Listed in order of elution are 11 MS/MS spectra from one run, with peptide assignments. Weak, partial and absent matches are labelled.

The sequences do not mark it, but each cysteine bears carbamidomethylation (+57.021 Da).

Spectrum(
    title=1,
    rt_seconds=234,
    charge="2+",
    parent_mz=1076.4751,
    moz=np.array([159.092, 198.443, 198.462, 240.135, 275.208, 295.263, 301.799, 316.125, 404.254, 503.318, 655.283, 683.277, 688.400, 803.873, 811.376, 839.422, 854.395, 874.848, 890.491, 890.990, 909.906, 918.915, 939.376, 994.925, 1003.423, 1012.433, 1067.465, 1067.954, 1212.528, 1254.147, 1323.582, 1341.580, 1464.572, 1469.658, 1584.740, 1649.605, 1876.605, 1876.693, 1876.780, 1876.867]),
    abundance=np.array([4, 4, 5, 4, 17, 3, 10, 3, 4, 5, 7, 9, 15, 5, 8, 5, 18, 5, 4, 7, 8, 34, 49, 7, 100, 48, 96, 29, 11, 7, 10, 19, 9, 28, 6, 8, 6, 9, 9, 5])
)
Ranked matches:
#1 WEETHKEDEEEGQVEKK + a sodium ion in place of a proton (+21.982 Da) (site open), 0.90
Peak labels:
159.09 immonium W
275.21 y2
316.13 b2
404.25 y3
503.32 y4
655.28 a5
683.28 b5
688.40 y6
803.87 y13^2
811.38 b6
839.42 y7
854.40 y14^2
874.85 b14^2
909.91 y15-H2O^2
918.92 y15^2
939.38 b15^2
994.93 b16-NH3^2
1003.42 b16^2
1067.47 prec-H2O^2
1067.95 prec-NH3^2
1212.53 y10
1323.58 y11-H2O
1341.58 y11
1464.57 b11
1469.66 y12

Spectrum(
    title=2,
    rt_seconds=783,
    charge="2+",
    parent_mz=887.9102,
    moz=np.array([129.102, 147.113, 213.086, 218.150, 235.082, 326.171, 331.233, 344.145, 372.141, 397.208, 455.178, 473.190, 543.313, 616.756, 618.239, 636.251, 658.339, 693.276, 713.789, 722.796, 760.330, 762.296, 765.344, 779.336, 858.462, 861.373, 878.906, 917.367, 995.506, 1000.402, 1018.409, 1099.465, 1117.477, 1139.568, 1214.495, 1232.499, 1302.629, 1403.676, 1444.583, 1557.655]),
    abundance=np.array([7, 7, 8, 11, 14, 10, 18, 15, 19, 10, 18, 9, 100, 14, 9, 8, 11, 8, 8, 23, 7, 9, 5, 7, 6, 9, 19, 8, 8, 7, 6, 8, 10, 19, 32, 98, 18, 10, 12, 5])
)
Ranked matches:
#1 HN(-17.03)HTYGSHTVDPDLAK, 0.75
Peak labels:
129.10 y1-H2O
147.11 y1
213.09 int DP
218.15 y2
235.08 b2
326.17 int PDL
331.23 y3
344.15 a3
372.14 b3
397.21 int PDLA
455.18 b4-H2O
473.19 b4
543.31 y5
616.76 b11^2
618.24 b5-H2O
636.25 b5
658.34 y6
693.28 b6
713.79 b13-H2O^2
722.80 b13^2
762.30 b7-H2O
779.34 b14^2
858.46 y8
878.91 prec-H2O^2
917.37 b8
995.51 y9
1000.40 b9-H2O
1018.41 b9
1099.47 b10-H2O
1117.48 b10
1139.57 y11
1214.50 b11-H2O
1232.50 b11
1302.63 y12
1403.68 y13
1444.58 b13
1557.66 b14

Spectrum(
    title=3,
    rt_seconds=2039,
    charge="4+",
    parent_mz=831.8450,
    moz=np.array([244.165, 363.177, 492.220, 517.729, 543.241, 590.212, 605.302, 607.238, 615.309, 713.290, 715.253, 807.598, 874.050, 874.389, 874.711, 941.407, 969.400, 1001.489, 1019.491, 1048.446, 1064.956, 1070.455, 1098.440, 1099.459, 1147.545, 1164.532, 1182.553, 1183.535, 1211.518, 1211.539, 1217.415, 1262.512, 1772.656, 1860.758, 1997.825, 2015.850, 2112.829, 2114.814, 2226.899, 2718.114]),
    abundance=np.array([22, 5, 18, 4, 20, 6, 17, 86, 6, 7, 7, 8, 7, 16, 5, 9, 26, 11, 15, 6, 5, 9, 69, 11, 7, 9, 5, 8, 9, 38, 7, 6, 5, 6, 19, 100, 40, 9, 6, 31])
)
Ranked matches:
#1 KDTM(+15.99)DPGAHELPGSDNEDHYSDAISGSAS(+79.97)PK, 0.50
#2 KDTM(+15.99)DPGAHELPGSDNEDHYSDAIS(+79.97)GSASPK, 0.25
#3 KDTM(+15.99)DPGAHELPGSDNEDHYSDAISGS(+79.97)ASPK, 0.10
Localization is not certain.
Peak labels (top candidate):
244.17 y2
363.18 int PGAH
492.22 b4
543.24 b5-CH4SO
590.21 b5-NH3
605.30 int PGAHEL
607.24 b5
615.31 y7-H3PO4
713.29 y7
941.41 a9
969.40 b9
1001.49 y11-H3PO4
1064.96 y21-H3PO4^2
1070.46 a10
1098.44 b10
1099.46 y11
1164.53 y12-H3PO4
1183.54 a11
1211.54 b11
1262.51 y12
2015.85 y20-H3PO4
2226.90 y21
2718.11 y26

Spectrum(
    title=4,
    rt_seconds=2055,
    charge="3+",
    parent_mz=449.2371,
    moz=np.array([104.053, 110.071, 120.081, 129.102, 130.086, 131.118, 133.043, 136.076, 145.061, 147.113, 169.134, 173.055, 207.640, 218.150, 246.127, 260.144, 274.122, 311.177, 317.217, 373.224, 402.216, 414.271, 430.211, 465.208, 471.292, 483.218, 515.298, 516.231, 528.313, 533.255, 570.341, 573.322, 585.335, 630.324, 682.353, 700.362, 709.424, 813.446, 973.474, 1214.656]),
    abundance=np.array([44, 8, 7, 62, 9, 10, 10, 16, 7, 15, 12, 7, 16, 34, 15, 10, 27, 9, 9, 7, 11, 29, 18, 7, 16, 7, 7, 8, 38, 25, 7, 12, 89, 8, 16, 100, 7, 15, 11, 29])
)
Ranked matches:
#1 MKLCLN(+0.98)GGGPVAK, 0.99
Modified residues: deamidation on N6
Theoretical neutral mass: 1344.6894 Da
Order not fixed by the main ion series: none
Peak labels:
104.05 immonium M
129.10 y1-H2O
130.09 y1-NH3
133.04 immonium C(cam)
145.06 int N(+0.98)G-CO
147.11 y1
173.06 int N(+0.98)G
207.64 y4^2
218.15 y2
246.13 int LC-CO
260.14 b2
274.12 int LC
317.22 y3
373.22 b3
402.22 int KLC
414.27 y4
471.29 y5
515.30 int KLCL
516.23 b4-NH3
528.31 y6
533.26 b4
585.34 y7
700.36 y8
813.45 y9
973.47 y10
1214.66 y12

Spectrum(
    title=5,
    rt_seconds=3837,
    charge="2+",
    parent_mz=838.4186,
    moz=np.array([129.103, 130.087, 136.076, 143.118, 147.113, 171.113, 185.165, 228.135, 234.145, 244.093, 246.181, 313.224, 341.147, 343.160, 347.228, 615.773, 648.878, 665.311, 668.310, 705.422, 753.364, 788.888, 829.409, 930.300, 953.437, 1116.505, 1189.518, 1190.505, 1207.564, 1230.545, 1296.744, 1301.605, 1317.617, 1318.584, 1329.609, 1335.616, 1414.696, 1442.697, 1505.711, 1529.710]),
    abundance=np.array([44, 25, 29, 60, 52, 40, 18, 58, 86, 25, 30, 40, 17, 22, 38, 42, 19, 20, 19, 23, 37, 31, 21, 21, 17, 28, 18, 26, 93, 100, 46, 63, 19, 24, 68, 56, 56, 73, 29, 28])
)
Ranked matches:
#1 VAGIQGEEFYNVLSK with a sodium ion in place of a proton (+21.982 Da) (unlocalised), 0.90
Peak labels:
129.10 y1-H2O
130.09 y1-NH3
136.08 immonium Y
143.12 a2
147.11 y1
171.11 b2
228.14 b3
234.15 y2
347.23 y3
668.31 y11^2
753.36 y13^2
788.89 y14^2
829.41 prec-H2O^2
953.44 b9
1116.51 b10
1207.56 y10
1230.55 b11
1317.62 y11-H2O
1318.58 y11-NH3
1329.61 b12
1335.62 y11
1414.70 a13
1442.70 b13
1505.71 y13
1529.71 b14

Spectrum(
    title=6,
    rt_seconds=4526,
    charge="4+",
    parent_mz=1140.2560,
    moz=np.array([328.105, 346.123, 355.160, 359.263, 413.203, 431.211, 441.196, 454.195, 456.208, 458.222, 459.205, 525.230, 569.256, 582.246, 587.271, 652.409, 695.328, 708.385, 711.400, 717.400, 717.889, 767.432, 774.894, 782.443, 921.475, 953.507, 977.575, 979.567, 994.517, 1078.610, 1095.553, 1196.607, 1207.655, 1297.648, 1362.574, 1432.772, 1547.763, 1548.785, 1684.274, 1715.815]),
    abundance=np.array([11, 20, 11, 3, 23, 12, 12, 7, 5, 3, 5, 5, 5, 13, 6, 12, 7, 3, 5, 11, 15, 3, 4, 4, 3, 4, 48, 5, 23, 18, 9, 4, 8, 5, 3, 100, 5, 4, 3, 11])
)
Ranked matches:
#1 ETDIQFNDN(+0.98)GDQYDM(+15.99)ADYHVFSTSSLDPQETPIDHGVVLK, 0.60
#2 ETDIQFN(+0.98)DNGDQYDM(+15.99)ADYHVFSTSSLDPQETPIDHGVVLK, 0.10
Localization is not certain.
Peak labels (top candidate):
328.11 b3-H2O
346.12 b3
355.16 int PQE
359.26 y3
413.20 int SLDP
431.21 a4
441.20 b4-H2O
456.21 int PQET
458.22 int TDIQ
459.21 b4
569.26 b5-H2O
587.27 b5
652.41 y6
708.39 y13-NH3^2
767.43 y7
977.58 y9
1078.61 y10
1207.66 y11
1432.77 y13

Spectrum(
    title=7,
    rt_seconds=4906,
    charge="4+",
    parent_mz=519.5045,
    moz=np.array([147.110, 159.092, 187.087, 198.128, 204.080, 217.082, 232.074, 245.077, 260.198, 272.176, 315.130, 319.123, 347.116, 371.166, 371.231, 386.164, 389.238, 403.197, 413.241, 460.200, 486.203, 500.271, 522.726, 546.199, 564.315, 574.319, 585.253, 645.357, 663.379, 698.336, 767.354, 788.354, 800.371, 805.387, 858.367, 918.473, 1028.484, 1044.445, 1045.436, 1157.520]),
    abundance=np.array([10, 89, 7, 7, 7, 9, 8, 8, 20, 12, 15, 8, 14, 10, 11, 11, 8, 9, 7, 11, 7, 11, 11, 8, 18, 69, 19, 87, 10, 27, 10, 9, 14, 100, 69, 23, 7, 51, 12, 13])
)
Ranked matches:
#1 DEKPDICWLLCAGQELK, 0.99
Modified residues: only the fixed ones
Theoretical neutral mass: 2073.9863 Da
Order not fixed by the main ion series: D1-E2, P4-D5, G13-Q14
Peak labels:
147.11 y1
159.09 immonium W
187.09 b3^2
204.08 int CA-CO
217.08 a2
232.07 int CA
245.08 b2
260.20 y2
315.13 int GQE
319.12 int CW-CO
347.12 int CW
371.23 y3-H2O
386.16 int AGQE
389.24 y3
403.20 y7^2
460.20 int ICW
486.20 int PDIC
500.27 y4-NH3
522.73 b8^2
574.32 y5
585.25 b5
645.36 y6
698.34 b6
788.35 y7-NH3
805.39 y7
858.37 b7
918.47 y8
1044.45 b8
1157.52 b9

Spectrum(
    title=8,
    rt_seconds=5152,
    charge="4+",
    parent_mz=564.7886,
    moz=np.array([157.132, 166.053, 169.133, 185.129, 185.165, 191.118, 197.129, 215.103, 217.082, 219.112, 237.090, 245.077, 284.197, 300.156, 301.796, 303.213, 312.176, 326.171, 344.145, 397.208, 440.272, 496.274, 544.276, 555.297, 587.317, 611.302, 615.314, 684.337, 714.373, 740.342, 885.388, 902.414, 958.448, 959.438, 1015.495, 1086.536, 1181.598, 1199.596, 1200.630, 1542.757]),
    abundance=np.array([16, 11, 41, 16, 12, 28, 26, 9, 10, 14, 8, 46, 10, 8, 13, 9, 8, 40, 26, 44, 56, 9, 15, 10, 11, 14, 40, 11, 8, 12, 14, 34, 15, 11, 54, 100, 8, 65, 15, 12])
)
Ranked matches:
#1 FAPVEAVDEVIALW(+31.99)EDHRK, 0.90
Modified residues: dioxidation on W14
Theoretical neutral mass: 2255.1222 Da
Order not fixed by the main ion series: F1-A2, P3-E5, D8-E9, R18-K19
Peak labels:
157.13 int IA-CO
169.13 int PV-CO
185.13 int IA
191.12 a2
197.13 int PV
215.10 int VD
217.08 int DE-CO
219.11 b2
245.08 int DE
284.20 int VIA
300.16 int VEA
303.21 y2
326.17 int PVE
344.15 int VDE
397.21 int APVE
440.27 y3
496.27 int PVEAV
544.28 b5
555.30 y4
587.32 a6
611.30 int PVEAVD
615.31 b6
684.34 y5
714.37 b7
885.39 y6-NH3
902.41 y6
958.45 b9
1015.50 y7
1086.54 y8
1181.60 y9-H2O
1199.60 y9
1542.76 y12

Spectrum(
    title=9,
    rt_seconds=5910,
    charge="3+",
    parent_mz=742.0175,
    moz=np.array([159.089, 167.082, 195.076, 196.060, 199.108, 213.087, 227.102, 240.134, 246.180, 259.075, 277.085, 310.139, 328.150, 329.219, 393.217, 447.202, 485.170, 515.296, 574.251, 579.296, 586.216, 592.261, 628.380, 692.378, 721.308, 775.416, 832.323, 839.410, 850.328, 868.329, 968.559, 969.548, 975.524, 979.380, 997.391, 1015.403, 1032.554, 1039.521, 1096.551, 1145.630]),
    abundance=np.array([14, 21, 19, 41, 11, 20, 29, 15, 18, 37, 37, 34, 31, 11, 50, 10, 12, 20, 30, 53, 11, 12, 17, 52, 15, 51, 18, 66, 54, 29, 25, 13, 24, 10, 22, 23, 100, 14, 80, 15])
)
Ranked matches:
#1 EM(+15.99)PETYTFLGSLMLWM(+31.99)VK, 0.20
#2 EM(+15.99)PETYTFLGSLM(+31.99)LWMVK, 0.10
#3 EM(+15.99)PETYTFLGSLMLW(+31.99)MVK, 0.05
Localization is not certain.
Peak labels (top candidate):
159.09 immonium W
213.09 b2-CH4SO
246.18 y2
259.08 b2-H2O
277.09 b2
310.14 b3-CH4SO
328.15 int PET
485.17 b4-H2O
586.22 b5-H2O
592.26 int PETYT
839.41 y6
850.33 b7-H2O
868.33 b7
997.39 b8-H2O
1015.40 b8
1039.52 y8
1096.55 y9

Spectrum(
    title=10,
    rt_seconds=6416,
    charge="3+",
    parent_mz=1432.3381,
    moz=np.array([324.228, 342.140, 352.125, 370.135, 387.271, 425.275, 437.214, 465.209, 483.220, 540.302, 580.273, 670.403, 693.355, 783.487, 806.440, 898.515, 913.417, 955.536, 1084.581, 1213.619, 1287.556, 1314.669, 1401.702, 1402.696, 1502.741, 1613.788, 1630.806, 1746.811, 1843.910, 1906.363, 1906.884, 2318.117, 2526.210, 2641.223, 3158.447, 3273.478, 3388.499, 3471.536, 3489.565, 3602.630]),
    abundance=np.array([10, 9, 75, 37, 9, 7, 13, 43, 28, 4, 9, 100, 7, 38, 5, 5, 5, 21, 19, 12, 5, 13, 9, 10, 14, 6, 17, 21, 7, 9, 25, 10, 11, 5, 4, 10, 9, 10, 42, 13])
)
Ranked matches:
#1 AN(-17.03)GGSLPLITDDEESTADAHSWTVVDQTSTEEGDIPWVIR, 0.70
Peak labels:
324.23 int LPL
342.14 a5
352.13 b5-H2O
370.14 b5
387.27 y3
425.28 int PLIT
465.21 b6-H2O
483.22 b6
540.30 int PLITD
580.27 b7
670.40 y5
693.36 b8
783.49 y6
806.44 b9
898.52 y7
955.54 y8
1084.58 y9
1213.62 y10
1314.67 y11
1401.70 y12
1402.70 y12 isotope
1502.74 y13
1613.79 y14-NH3
1630.81 y14
1906.88 y34^2
2318.12 y20
2526.21 y22
2641.22 y23
3158.45 y28
3273.48 y29
3388.50 y30
3471.54 y31-H2O
3489.57 y31
3602.63 y32

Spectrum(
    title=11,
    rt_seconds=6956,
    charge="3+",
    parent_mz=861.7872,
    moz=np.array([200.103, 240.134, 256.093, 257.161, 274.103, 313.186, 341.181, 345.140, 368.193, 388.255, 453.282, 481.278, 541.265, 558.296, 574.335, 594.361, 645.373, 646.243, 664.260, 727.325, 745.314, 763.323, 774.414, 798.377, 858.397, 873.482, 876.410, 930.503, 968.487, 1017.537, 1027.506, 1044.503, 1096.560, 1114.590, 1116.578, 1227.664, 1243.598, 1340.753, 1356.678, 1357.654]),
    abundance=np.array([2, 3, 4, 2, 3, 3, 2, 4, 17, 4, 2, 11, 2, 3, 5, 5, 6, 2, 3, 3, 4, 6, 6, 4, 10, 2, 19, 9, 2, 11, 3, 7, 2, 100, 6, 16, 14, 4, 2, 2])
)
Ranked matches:
#1 DTGAN(+0.98)GFVLPAAQILPSGVEAWAGLK, 0.95
Modified residues: deamidation on N5
Theoretical neutral mass: 2582.3381 Da
Order not fixed by the main ion series: D1-G3, N5-F7, P10-A11, A12-Q13, A23-K26
Peak labels:
200.10 int AQ
240.13 int PAA
256.09 b3-H2O
274.10 b3
313.19 int AQI
341.18 int PSGV
345.14 b4
368.19 int PAAQ
388.26 y4
481.28 int PAAQI
541.27 int PSGVEA
574.34 y5
594.36 int PAAQIL
645.37 y6
646.24 b7-H2O
664.26 b7
745.31 b8-H2O
763.32 b8
774.41 y7
858.40 b9-H2O
873.48 y8
876.41 b9
930.50 y9
1017.54 y10
1044.50 b11
1114.59 y11
1227.66 y12
1243.60 b13
1340.75 y13
1356.68 b14

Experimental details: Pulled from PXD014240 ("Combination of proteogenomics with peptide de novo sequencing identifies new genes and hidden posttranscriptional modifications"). Taxonomy: Sordaria macrospora. Sample conditions: strain: R19027 (wild type); genotype: wild type; genome: PRJNA391581; material: mycelium; time: 7 days; medium: BMM liquid medium; method: trypsin digestion, pH 8. The peptides come from proteins digested with trypsin.